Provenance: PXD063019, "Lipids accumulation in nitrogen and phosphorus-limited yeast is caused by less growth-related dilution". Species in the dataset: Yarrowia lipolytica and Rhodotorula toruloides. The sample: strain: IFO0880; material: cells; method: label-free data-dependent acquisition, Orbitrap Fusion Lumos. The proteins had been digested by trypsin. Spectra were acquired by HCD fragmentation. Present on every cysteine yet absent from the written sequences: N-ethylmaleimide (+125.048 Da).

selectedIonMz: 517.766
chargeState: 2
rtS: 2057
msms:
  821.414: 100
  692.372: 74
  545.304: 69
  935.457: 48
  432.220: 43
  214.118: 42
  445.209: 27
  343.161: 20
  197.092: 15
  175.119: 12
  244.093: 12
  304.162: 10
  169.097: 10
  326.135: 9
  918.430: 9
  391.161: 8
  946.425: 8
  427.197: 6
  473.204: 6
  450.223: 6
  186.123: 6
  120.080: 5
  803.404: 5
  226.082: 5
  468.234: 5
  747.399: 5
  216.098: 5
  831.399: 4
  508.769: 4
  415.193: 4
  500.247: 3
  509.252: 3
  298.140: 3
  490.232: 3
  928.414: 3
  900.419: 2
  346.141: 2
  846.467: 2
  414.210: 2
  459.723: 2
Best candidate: VNEFIQER
Conf.: confident, 99%
PTMs: none
Elemental formula: C45H71N13O15
Backbone bonds with an ion: 7 of 7
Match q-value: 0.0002
Residues whose order the peaks leave open: none
Assignments:
120.080	Imm-F
175.119	y1
186.123	a2
197.092	b2-NH3
214.118	b2
216.098	internal-NE-CO
226.082	internal-NE-H2O
244.093	internal-NE
304.162	y2
326.135	b3-NH3
343.161	b3
391.161	internal-NEF
414.210	y3-H2O
415.193	y3-NH3
432.220	y3
459.723	y7-NH3^2
468.234	y7^2
473.204	b4-NH3
490.232	b4
509.252	p-NH3^2
545.304	y4
692.372	y5
803.404	y6-H2O
821.414	y6
918.430	y7-NH3
935.457	y7